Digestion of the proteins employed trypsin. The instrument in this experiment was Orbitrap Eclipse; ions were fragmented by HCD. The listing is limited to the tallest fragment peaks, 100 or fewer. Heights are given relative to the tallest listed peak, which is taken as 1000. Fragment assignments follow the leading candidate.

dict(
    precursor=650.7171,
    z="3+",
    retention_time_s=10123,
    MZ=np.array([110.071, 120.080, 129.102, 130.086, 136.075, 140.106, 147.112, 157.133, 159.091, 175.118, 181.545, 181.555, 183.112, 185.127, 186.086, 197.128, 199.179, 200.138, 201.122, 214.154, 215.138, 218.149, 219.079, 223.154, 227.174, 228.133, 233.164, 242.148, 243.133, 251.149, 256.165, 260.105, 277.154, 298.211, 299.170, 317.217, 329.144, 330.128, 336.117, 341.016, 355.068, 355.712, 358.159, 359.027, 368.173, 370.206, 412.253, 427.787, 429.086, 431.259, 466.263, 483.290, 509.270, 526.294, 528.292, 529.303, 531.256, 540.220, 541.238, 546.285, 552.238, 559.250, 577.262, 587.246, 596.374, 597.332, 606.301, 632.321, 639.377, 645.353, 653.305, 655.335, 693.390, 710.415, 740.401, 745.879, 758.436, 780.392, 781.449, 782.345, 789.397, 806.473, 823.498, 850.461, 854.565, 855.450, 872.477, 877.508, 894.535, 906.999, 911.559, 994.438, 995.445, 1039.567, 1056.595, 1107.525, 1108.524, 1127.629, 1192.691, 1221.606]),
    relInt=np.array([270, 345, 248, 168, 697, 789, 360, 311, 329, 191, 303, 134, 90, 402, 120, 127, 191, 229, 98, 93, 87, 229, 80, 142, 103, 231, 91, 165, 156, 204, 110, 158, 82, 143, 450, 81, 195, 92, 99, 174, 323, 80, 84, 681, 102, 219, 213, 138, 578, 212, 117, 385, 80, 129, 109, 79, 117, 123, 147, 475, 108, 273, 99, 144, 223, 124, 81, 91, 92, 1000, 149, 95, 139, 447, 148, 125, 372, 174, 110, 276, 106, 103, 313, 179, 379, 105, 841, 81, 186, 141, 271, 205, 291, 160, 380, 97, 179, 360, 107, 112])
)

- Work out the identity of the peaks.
  147.112 y1; 218.149 y2; 317.217 y3; 431.259 y4; 546.285 y5; 645.353 y6; 758.436 y7; 872.477 y8; 1056.595 y9; 1127.629 y10; 185.127 b2; 298.211 b3; 483.290 b5; 596.374 b6; 710.415 b7; 823.498 b8; 894.535 b9; 1192.691 b11; 129.102 y1-18; 130.086 y1-17; 200.138 y2-18; 201.122 y2-17; 855.450 y8-17; 1039.567 y9-17; 466.263 b5-17; 693.390 b7-17; 806.473 b8-17; 877.508 b9-17; 157.133 a2; 242.148 ALG internal; 299.170 LGQ internal; 329.144 VDN internal; 370.206 AK[Propionyl]N internal; 412.253 K[Propionyl]NL internal

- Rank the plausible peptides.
  LALGQINIAK[Propionyl]NLVDNVAK
Chance of being right: 90%

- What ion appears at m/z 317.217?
  Peak at m/z 317.217, assigned y3: the last 3 residues (VAK), charge 1+.

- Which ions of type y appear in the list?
  y1, y2, y3, y4, y5, y6, y7, y8, y9 and y10.

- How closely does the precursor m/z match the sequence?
  Calculated m/z: 650.7176; error: -0.8 ppm.